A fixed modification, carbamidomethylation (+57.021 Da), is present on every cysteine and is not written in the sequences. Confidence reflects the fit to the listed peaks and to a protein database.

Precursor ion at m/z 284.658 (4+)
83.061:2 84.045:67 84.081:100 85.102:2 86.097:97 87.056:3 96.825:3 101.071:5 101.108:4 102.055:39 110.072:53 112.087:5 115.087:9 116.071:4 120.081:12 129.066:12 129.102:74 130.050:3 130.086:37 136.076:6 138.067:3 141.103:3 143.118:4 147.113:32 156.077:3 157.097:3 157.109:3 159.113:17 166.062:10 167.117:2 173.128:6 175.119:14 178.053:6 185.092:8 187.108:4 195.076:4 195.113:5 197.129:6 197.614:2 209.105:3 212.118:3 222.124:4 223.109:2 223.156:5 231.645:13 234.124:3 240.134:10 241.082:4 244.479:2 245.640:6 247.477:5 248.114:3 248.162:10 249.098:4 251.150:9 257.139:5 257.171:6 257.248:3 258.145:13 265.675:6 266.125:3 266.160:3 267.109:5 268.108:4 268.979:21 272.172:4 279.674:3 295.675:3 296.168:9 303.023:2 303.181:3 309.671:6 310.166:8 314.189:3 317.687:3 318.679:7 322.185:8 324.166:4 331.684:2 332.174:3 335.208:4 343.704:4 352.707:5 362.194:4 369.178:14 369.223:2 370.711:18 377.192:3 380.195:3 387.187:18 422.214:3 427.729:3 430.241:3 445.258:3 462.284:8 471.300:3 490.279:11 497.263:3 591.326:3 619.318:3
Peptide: [Gln->pyro-Glu]-QKLHELQEK
Confidence: fairly confident
Chemical formula: C50H82N14O16; Calculated mass: 1134.6033 Da; Matched intensity: 60%; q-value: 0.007; From protein: Apolipoprotein A-I (APOA1, P02647); Organism: Homo sapiens; Order taken from the database: Q1-K2, L3-H4, L6-E8
Fragment assignments: 84.045 -> a1; 84.081 -> Imm-K-NH3; 86.097 -> Imm-L/I; 101.071 -> Imm-Q; 101.108 -> Imm-K; 102.055 -> Imm-E; 110.072 -> Imm-H; 129.102 -> y1-H2O; 130.086 -> y1-NH3; 147.113 -> y1; 222.124 -> b2-H2O; 223.109 -> b2-NH3; 240.134 -> b2; 245.640 -> b4++; 258.145 -> y2-H2O; 310.166 -> b5++; 335.208 -> b3-H2O; 380.195 -> int(LHE); 387.187 -> y3-NH3; 422.214 -> b7-NH3++; 462.284 -> a4; 490.279 -> b4; 591.326 -> a5; 619.318 -> b5

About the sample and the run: The sample originates from Homo sapiens. The sample: material: prostate tissue; clinical group: benign prostatic hyperplasia. The proteins had been digested by trypsin. Instrument: Q Exactive, HCD.